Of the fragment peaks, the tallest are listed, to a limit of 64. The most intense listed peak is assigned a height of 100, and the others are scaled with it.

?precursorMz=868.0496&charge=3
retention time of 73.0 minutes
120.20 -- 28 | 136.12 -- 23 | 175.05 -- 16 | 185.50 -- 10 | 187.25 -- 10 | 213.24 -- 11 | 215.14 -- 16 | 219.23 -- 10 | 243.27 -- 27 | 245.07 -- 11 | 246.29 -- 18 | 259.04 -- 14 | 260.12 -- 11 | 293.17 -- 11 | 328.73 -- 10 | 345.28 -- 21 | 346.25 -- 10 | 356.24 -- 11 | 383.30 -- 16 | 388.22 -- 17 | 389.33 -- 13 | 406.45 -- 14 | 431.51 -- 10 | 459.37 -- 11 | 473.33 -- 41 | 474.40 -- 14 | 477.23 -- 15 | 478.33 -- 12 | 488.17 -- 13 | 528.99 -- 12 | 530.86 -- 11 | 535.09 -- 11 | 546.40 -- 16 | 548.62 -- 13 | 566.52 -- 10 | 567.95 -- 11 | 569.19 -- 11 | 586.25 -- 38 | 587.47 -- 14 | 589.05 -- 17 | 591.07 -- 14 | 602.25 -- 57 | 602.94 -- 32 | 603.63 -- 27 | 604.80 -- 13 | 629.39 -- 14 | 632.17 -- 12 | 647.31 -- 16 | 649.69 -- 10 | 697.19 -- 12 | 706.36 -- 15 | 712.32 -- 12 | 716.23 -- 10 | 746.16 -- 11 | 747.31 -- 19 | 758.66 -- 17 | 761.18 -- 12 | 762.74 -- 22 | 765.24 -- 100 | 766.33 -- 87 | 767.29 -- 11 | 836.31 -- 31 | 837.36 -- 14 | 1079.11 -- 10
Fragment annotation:
  175.05 y1 +R
  246.29 y2 +A
  345.28 y3 +V
  473.33 y4 +Q
  602.25 y5 +E
  765.24 y6 +Y
  383.30 y6^2
  836.31 y7 +A
  259.04 b2 +EE
  477.23 b4 +FA
  388.22 b3-18
  647.31 b6-18
  120.20 F immonium
  136.12 Y immonium
  474.40 y4 13C
  837.36 y7 13C
Hits:
  EEFASTC[Carbamidomethyl]PDDEEIELAYEQVAR isolated at M+1 (0.90)
Explained intensity: 37% | From protein: Chloride intracellular channel protein 1 (Clic1, Q9Z1Q5) | Taxon: Mus musculus | Residues whose order the peaks leave open: F3-A4, S5-L15

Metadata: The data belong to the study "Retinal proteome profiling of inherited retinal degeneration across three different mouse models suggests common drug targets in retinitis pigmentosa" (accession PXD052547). The sample originates from Mus musculus. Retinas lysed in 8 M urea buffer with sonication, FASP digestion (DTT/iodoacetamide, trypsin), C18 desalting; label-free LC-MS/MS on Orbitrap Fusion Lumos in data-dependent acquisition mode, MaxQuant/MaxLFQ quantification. Experimental condition: material: retina; genotype: RhoP23H/WT heterozygous; health: retinitis pigmentosa model (autosomal dominant). Digestion of the proteins employed trypsin. MS/MS on Orbitrap Fusion Lumos, fragmentation by HCD. MS2 resolution: low (0.5 m/z tolerance).